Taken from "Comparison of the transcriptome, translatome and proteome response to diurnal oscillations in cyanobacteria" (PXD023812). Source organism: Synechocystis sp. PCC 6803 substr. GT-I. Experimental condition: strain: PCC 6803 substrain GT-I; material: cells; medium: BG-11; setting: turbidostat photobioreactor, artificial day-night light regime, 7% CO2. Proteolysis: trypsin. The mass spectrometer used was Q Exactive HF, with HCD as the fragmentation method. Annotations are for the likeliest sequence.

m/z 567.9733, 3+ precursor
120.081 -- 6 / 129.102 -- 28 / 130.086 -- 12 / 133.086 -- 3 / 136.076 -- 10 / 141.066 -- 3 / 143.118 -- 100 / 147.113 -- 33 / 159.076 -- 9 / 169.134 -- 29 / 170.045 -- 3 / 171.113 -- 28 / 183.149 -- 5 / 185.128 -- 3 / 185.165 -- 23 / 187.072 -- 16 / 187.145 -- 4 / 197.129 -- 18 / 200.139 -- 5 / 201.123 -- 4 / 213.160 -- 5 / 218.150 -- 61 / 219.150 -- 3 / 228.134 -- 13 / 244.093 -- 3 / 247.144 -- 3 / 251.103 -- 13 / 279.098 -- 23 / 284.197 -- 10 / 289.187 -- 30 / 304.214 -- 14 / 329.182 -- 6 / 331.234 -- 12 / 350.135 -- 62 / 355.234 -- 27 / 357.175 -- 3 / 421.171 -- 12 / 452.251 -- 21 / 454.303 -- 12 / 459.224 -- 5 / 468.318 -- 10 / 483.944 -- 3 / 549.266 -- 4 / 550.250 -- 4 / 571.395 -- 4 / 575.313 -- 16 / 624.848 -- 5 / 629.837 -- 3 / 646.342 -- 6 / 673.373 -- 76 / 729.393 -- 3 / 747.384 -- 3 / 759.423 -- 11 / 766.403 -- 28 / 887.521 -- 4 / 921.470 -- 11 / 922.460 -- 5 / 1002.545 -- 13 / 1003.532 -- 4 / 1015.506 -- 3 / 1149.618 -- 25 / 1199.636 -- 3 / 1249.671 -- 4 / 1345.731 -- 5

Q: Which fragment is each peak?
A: 120.081 -> F immonium, 129.102 -> y1-H2O, 130.086 -> y1-NH3, 143.118 -> a2, 147.113 -> y1, 159.076 -> int. GE-CO, 169.134 -> int. PV-CO, 171.113 -> b2, 185.128 -> int. LA, 187.072 -> int. GE, 197.129 -> int. PV, 200.139 -> a3, 201.123 -> y2-NH3, 218.150 -> y2, 219.150 -> int. VF-CO, 228.134 -> b3, 247.144 -> int. VF, 329.182 -> a4, 331.234 -> y3, 357.175 -> b4, 459.224 -> int. PVFD, 575.313 -> y10^2+, 624.848 -> y11^2+, 646.342 -> y6, 673.373 -> y12^2+, 759.423 -> y7, 766.403 -> y14^2+, 887.521 -> y8, 1002.545 -> y9, 1149.618 -> y10, 1345.731 -> y12

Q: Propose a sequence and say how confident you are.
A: GLGEPVFDKLEADLAK
Confidence: firm

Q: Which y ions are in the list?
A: y1, y2, y3, y6, y7, y8, y9, y10, y11, y12 and y14.